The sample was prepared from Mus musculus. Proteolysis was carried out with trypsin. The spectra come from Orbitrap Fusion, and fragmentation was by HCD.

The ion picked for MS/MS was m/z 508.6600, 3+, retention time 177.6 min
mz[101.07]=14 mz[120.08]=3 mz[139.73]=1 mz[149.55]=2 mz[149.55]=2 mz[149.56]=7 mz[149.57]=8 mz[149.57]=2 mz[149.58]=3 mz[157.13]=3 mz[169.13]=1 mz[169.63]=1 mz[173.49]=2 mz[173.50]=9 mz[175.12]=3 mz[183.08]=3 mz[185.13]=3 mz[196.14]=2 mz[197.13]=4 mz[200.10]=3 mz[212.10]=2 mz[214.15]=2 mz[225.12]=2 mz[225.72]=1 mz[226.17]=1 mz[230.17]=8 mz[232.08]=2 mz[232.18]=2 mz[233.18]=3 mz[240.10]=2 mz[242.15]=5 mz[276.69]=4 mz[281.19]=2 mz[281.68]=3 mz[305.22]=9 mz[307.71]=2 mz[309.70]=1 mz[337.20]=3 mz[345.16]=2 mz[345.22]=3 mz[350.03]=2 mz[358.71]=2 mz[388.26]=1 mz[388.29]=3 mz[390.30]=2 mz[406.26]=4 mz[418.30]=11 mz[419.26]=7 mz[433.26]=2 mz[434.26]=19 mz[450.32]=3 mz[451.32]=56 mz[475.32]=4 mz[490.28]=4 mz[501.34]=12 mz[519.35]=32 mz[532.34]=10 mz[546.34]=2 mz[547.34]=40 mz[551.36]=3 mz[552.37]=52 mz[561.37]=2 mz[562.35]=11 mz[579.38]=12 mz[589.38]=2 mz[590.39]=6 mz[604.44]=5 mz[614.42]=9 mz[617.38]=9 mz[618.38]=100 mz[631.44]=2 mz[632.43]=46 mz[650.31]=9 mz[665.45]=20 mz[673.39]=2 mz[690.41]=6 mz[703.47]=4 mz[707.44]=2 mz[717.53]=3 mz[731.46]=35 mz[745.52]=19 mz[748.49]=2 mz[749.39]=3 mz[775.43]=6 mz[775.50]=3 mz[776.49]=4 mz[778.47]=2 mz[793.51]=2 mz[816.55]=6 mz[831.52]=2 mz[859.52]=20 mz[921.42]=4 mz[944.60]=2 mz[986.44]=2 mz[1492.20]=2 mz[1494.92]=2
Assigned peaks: y_1 +K[TMTpro] at 451.32 | y_1++ at 226.17 | y_2 +T at 552.37 | y_2++ at 276.69 | y_3 +I at 665.45 | y_4 +Q at 793.51 | b_1 +[TMTpro]-E at 434.26 | b_2 +L at 547.34 | b_3 +A at 618.38 | b_4 +L at 731.46 | b_5 +Q at 859.52 | y_4-H2O at 775.50 | y_4-NH3 at 776.49 | y_4-H2O++ at 388.26 | a_1 at 406.26 | a_2 at 519.35 | a_3 at 590.39 | a_4 at 703.47 | a_5 at 831.52 | int LA-CO at 157.13 | int LA at 185.13 | int LQ-CO at 214.15 | int LQ at 242.15 | imm. Q at 101.07 | tag ion at 305.22
Proposed peptide: [TMTpro]-ELALQITK[TMTpro]
Certainty: near certain
Runners-up: none
Molecular formula: C57[13C]14H124N12[15N]4O19; Bonds covered: 7 of 7; From protein: Probable ATP-dependent RNA helicase DDX46 (Ddx46, Q569Z5); Position in protein: 456-463; Residues whose order the peaks leave open: none
Apparently also in the isolation window: [TMTpro]-LTLLAQQK[TMTpro], 3+, precursor 508.33. Ions: y_2 at 579.38 | b_3 at 632.43 | y_3 at 707.44 | b_4 at 745.52 | y_4 at 778.47 | b_5 at 816.55